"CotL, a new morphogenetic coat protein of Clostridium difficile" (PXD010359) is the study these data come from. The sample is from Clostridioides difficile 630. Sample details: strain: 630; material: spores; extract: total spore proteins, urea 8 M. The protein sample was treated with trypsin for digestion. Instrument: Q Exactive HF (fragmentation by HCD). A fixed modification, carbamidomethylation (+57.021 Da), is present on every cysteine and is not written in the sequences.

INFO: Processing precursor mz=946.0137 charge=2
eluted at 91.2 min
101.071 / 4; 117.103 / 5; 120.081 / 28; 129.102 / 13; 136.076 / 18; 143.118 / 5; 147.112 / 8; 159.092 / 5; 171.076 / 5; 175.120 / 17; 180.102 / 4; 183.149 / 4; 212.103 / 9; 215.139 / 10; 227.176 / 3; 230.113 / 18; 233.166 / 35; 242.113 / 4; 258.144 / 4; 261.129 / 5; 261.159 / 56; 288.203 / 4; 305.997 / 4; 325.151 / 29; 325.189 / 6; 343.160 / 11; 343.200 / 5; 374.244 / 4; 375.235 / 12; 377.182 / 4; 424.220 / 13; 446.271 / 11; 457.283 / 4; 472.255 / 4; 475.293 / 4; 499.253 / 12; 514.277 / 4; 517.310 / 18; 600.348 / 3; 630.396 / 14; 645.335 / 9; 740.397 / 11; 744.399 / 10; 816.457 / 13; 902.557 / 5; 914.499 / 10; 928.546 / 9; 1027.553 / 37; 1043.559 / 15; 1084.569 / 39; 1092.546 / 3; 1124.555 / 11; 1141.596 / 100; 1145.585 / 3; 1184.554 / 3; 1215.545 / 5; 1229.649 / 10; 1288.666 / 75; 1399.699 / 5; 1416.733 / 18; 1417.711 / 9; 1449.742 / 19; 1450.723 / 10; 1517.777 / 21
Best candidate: FLITQFGGPNGELAASLR (very likely)
Modifications: none
Calculated mass: 1889.9999 Da
Intensity explained: 66%
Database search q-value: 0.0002
From protein: Spore coat protein, manganese catalase (cotD, Q181Y5)
Protein positions: 24-41
Organism: Clostridioides difficile
Annotation: 101.071 imm. Q, 120.081 imm. F, 175.120 y1, 212.103 internal PN, 215.139 internal IT, 227.176 internal LI, 230.113 internal TQ, 233.166 a2, 261.159 b2, 288.203 y2, 325.189 internal ITQ-H2O, 343.200 internal ITQ, 374.244 b3, 375.235 y3, 377.182 internal TQF, 446.271 y4, 457.283 b4-H2O, 475.293 b4, 514.277 y10++, 517.310 y5, 630.396 y6, 816.457 y8, 1027.553 y10, 1084.569 y11, 1141.596 y12, 1288.666 y13, 1399.699 y14-NH3, 1416.733 y14, 1517.777 y15